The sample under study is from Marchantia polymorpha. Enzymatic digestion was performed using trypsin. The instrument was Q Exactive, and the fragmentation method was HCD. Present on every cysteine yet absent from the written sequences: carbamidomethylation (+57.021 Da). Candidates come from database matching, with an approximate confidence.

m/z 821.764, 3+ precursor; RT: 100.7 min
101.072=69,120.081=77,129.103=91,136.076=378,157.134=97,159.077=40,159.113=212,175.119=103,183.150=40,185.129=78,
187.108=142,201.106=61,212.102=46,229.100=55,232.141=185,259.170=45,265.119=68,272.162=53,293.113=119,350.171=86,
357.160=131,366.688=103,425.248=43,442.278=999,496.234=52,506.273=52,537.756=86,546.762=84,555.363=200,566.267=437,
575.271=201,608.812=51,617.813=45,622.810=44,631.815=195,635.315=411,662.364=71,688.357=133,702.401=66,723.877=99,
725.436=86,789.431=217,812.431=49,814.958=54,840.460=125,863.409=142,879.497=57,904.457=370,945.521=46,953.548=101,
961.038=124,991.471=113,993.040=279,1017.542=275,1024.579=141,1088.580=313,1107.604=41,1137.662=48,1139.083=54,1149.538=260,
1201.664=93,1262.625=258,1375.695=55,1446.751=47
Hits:
1) RSVYEPMQTGLIAIDSM[+15.9949]IPIGR [0.99]
Chemical formula: C107H179N29O33S2
Calculated monoisotopic mass: 2462.2662 Da
Source protein: ATP synthase subunit alpha, chloroplastic (atpA, P06283)
Location: 141-162
Taxon: Marchantia polymorpha
Ion assignments: imm. Q 101.072, imm. Y 136.076, internal-IA-28 157.134, internal-TG 159.077, internal-SV-28 159.113, y1 175.119, internal-IA 185.129, internal-SV 187.108, internal-PM-28 201.106, internal-PM 229.100, y2 232.141, internal-YE-28 265.119, internal-TGL 272.162, internal-YE 293.113, internal-SVY 350.171, internal-PMQ 357.160, b6^2 366.688, y4-17 425.248, y4 442.278, b8^2 496.234, b4 506.273, b9-18^2 537.756, b9^2 546.762, y5 555.363, b10-18^2 566.267, b10^2 575.271, b11-18^2 622.810, b11^2 631.815, b5 635.315, b12^2 688.357, y6 702.401, b13^2 723.877, y7-64 725.436, y7 789.431, y8-64 840.460, b7 863.409, y8 904.457, y9-64 953.548, b8 991.471, y9 1017.542, y10-64 1024.579, y10 1088.580, y11-64 1137.662, b10 1149.538, y11 1201.664, b11 1262.625, b12 1375.695, b13 1446.751